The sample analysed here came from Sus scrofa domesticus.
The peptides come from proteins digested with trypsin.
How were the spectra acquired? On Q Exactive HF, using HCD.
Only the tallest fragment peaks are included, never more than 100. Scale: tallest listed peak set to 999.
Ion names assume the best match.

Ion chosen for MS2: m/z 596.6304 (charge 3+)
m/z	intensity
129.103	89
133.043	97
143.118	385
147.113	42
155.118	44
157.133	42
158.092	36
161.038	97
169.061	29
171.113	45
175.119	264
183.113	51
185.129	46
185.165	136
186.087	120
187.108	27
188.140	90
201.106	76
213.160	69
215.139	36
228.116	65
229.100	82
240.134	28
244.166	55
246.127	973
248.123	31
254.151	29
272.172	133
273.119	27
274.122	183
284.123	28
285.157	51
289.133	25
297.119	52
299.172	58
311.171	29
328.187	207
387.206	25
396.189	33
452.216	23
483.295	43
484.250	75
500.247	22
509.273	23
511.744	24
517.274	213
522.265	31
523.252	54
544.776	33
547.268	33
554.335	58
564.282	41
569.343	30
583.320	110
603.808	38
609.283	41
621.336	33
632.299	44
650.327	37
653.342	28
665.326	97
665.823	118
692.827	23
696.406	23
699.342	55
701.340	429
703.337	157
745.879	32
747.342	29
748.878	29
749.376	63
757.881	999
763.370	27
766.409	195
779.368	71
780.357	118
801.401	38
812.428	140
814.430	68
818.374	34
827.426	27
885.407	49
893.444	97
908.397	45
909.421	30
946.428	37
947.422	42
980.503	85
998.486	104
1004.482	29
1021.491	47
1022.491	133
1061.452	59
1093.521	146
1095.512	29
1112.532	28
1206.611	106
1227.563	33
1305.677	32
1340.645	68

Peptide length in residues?
15 residues.

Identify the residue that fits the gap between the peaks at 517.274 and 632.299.
Gap 115.025: aspartate (D), residue mass 115.027.

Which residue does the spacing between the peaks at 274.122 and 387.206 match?
Taking the difference yields 113.084, in agreement with leucine or isoleucine (L/I), residue mass 113.084.

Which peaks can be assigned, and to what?
175.119 y1 +R, 517.274 y4 +NLD, 632.299 y5 +D, 703.337 y6 +A, 946.428 y8 +QD, 1061.452 y9 +D, 609.283 y10(2+) +R, 665.823 y11(2+) +L, 701.340 y12(2+) +A, 757.881 y13(2+) +I, 814.430 y14(2+) +I, 274.122 b2 +C(+57.02)I, 387.206 b3 +I, 158.092 y1-NH3, 273.119 y2-NH3, 500.247 y4-NH3, 692.827 y12-NH3(2+), 748.878 y13-H2O(2+), 749.376 y13-NH3(2+), 133.043 a1, 246.127 a2, 157.133 internal-IA-CO, 185.129 internal-IA

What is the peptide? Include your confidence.
C(+57.02)IIALRDQDADNLDR [0.99]
Likely also present: VIDVPDAPAAPK (2+, m/z 596.83): 147.113 y1, 213.160 b2, 244.166 y2, 328.187 b3, 483.295 y5, 766.409 y8, 980.503 y10